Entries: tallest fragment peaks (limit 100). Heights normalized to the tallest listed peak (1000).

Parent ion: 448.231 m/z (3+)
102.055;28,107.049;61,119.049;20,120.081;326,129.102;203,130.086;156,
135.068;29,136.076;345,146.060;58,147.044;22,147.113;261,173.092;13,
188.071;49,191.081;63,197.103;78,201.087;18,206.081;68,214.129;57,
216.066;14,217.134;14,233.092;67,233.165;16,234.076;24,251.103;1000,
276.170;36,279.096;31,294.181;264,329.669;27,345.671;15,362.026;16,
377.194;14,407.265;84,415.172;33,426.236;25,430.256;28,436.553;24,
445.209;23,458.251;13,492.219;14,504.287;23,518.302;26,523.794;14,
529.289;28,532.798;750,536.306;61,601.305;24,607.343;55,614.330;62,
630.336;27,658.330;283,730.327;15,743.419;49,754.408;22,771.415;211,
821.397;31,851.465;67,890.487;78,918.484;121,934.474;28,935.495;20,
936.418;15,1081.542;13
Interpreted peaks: y1 (147.113) | y2 (294.181) | y3 (407.265) | y4 (536.306) | y5 (607.343) | y6 (754.408) | y7 (851.465) | y7(2+) (426.236) | y8(2+) (504.287) | y9(2+) (532.798) | y10(2+) (614.330) | b2 (279.096) | b4 (492.219) | b8 (936.418) | y1-H2O (129.102) | y1-NH3 (130.086) | y2-H2O (276.170) | y4-H2O (518.302) | y9-H2O(2+) (523.794) | a2 (251.103) | internal AE-CO (173.092) | internal AE (201.087) | internal GR (214.129) | internal YGR (377.194) | internal PFAE (445.209) | internal GRPF (458.251) | E immonium (102.055) | F immonium (120.081) | Y immonium (136.076)
Top hit: DYGRPFAEIFK
How sure: 99%
Modified residues: none; Chemical formula: C64H91N15O17; Bonds covered: 10 of 10; Order taken from the database: none

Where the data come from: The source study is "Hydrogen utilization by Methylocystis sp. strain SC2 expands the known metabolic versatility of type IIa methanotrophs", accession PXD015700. The sample originates from Methylocystis hydrogenophila. Conditions of this sample: strain: SC2; material: cells. Digestion was done with trypsin. Tandem mass spectra were obtained on Q Exactive.